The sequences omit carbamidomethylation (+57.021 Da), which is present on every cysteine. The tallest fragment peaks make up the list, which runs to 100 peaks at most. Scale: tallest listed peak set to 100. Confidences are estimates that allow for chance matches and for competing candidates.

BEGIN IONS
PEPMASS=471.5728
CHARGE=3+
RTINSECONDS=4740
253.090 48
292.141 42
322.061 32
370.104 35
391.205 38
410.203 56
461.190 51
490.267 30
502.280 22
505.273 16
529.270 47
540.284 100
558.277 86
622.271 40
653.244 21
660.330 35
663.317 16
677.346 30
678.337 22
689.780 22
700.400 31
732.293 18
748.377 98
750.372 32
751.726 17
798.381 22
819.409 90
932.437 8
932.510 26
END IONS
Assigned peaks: 540.284: y4; 677.346: y5; 748.377: y6; 819.409: y7; 932.510: y8; 660.330: y5-NH3
Potential peptides: {"FGFELAAHHDLR": "fairly high, 90%"}
Modifications: none
Theoretical neutral mass: 1411.6997 Da
Share of listed intensity explained: 34%
Bond coverage: 5 of 11
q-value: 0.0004
From protein: Uncharacterized N-acetyltransferase YhbS (yhbS, P63419)
Location: 120-131
Protein's organism: Escherichia coli
Residues the ladder does not order: F1-E4, H9-R12

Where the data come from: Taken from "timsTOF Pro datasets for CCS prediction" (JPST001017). Material from Escherichia coli was analysed. Tryptic digest of E. coli proteins, SCX StageTip fractionation, LC-MS/MS on timsTOF Pro with trapped ion mobility. Experimental condition: run type: fraction series; extract: tryptic digest, SCX StageTip fractionation; fraction: SCX fraction 1. The proteins were cleaved with trypsin. Spectra from timsTOF Pro.